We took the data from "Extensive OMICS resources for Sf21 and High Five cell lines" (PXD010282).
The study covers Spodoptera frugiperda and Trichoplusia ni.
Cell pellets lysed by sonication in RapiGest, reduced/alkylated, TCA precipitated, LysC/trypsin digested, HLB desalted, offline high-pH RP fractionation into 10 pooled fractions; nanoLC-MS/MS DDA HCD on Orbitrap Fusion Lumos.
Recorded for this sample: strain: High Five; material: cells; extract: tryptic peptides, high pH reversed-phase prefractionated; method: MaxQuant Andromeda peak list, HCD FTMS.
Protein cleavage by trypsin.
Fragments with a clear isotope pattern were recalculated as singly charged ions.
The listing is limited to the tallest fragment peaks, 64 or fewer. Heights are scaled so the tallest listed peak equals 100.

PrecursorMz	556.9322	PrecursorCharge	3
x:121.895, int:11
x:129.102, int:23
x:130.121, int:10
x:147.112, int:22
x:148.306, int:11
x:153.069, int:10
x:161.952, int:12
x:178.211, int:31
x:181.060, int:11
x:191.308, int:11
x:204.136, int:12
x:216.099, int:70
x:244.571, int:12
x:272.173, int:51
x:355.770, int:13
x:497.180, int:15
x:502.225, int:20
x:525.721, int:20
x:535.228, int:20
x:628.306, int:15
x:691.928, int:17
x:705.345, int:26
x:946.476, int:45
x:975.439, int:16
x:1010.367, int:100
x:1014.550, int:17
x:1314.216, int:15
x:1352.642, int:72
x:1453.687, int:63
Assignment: SQTPN(deam)GHGALLEDSNK (confidence 85%)
Modifications: deamidation on N5; Chemical formula: C68H109N21O28; Error: -0.2 ppm; Bond coverage: 6 of 15; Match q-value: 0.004; From protein: Sorting nexin-17 (LOC113502004, A0A7E5WEP8); Taxon: Trichoplusia ni; Observed mass: 1667.775 Da
Interpreted peaks: 147.112: y1, 705.345: y6, 946.476: y9, 628.306: y12(2+), 1352.642: y13, 1453.687: y14, 216.099: b2, 129.102: y1-H2O, 535.228: internal PN(deam)GHGA